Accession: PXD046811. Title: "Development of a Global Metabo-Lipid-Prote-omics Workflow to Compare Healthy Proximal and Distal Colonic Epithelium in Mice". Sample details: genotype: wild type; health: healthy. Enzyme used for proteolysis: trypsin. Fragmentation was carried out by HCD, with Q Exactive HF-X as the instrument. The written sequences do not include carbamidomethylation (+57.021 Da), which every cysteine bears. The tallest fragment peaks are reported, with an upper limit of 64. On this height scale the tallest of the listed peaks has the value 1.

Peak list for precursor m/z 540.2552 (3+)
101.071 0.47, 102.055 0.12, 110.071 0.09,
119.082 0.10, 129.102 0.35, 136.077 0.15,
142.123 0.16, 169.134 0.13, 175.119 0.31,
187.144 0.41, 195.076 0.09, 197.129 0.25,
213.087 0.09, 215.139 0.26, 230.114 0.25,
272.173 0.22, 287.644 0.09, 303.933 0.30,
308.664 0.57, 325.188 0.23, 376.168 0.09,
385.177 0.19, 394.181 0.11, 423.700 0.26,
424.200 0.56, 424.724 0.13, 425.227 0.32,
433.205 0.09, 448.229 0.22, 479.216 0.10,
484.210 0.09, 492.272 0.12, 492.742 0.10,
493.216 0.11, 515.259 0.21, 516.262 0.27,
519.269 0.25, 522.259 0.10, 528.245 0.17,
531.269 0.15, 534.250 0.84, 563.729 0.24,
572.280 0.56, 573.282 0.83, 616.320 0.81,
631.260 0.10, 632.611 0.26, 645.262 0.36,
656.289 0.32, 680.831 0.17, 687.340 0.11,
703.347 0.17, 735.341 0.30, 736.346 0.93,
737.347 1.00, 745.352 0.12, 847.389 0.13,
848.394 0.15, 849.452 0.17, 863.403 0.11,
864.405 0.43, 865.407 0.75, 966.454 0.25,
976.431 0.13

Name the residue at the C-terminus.
Residue: arginine (R).

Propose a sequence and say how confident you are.
1. EEERKDESPASWR, probability 99%

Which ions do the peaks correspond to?
  102.055 a1
  175.119 y1
  308.664 y5++
  385.177 b6-H2O++
  394.181 b6++
  448.229 y3
  493.216 b8-H2O++
  519.269 y4
  534.250 prec-H2O+++
  616.320 y5
  680.831 y11++
  703.347 y6
  736.346 y12-H2O++
  745.352 y12++
Apparently also in the isolation window: LTQYGPQDR (2+), giving b2 215.139, y4 515.259, y5 572.280, y6 735.341, y7 863.403